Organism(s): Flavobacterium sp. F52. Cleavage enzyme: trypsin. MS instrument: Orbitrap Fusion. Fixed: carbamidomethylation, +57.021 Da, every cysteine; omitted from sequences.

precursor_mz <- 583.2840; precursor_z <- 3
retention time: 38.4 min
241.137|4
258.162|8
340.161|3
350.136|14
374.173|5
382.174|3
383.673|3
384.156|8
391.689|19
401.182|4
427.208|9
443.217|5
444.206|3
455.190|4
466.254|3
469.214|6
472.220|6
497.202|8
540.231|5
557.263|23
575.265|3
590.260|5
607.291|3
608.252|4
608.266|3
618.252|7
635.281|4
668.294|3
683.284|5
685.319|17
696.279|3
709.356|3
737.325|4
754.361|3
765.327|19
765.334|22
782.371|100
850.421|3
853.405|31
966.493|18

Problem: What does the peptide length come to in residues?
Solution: Length: 14 residues.

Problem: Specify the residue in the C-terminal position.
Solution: Arginine (R)

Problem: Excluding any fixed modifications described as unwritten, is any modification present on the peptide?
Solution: None.

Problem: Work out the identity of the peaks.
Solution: 443.217 -> y3, 557.263 -> y4, 685.319 -> y5, 782.371 -> y6, 391.689 -> y6^2, 853.405 -> y7, 427.208 -> y7^2, 966.493 -> y8, 401.182 -> b3, 472.220 -> b4, 635.281 -> b5, 540.231 -> y4-NH3, 668.294 -> y5-NH3, 258.162 -> a2, 607.291 -> a5, 340.161 -> internal PQN, 350.136 -> internal DAY, 382.174 -> internal AYF, 497.202 -> internal DAYF

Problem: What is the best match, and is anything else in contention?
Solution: {"WVDAYFLAPQNMHR": "confident"}

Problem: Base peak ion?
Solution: m/z 782.371 is identified as y6, representing the last 6 residues (PQNMHR), charge 1+.

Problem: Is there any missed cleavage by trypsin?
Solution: Zero.